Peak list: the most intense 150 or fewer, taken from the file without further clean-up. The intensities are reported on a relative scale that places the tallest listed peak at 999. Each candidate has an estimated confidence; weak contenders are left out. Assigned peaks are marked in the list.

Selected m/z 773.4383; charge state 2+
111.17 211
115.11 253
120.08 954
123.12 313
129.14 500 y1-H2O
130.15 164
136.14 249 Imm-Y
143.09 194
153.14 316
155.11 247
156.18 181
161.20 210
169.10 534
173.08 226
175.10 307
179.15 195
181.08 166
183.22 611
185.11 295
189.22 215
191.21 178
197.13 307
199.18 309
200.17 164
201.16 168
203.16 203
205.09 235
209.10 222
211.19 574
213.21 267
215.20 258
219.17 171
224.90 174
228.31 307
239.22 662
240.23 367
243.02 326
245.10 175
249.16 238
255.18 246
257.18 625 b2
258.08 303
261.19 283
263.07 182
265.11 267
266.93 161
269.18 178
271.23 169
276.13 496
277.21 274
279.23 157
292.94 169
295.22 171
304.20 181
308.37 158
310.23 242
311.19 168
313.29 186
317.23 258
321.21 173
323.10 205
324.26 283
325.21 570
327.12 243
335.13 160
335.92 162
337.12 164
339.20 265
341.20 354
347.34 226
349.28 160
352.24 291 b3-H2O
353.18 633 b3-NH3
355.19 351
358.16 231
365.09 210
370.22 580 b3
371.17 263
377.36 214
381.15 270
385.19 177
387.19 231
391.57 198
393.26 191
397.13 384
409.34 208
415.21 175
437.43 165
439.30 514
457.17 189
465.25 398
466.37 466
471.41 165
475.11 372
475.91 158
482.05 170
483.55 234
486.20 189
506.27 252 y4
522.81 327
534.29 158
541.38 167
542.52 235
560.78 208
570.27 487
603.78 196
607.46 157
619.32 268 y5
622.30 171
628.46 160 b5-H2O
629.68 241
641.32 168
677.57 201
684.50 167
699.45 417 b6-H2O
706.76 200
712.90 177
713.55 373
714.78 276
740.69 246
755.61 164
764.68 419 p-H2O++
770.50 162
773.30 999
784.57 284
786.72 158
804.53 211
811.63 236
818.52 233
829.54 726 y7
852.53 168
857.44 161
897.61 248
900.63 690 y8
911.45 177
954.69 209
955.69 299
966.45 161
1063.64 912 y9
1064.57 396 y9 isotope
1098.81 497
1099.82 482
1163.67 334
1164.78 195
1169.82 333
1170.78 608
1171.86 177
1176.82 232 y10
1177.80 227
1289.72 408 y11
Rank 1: QQIIYAPLIDMIK (very strong)
Molecular formula: C72H120N16O19S | Calculated monoisotopic mass: 1544.8636 Da | Share of listed intensity explained: 18% | Bonds covered: 7 of 12 | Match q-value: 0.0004 | Measured neutral mass: 1544.862 Da

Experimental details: Organism: Buchnera aphidicola str. APS (Acyrthosiphon pisum). Sample conditions: strain: APS (symbiont of Acyrthosiphon pisum); material: Buchnera cells isolated from pea aphids; host: Acyrthosiphon pisum line LSR1, 4th instar. The protease here was trypsin. The mass spectrometer was Orbitrap Fusion. Fragments were measured at unit resolution, so match them within 0.5 m/z.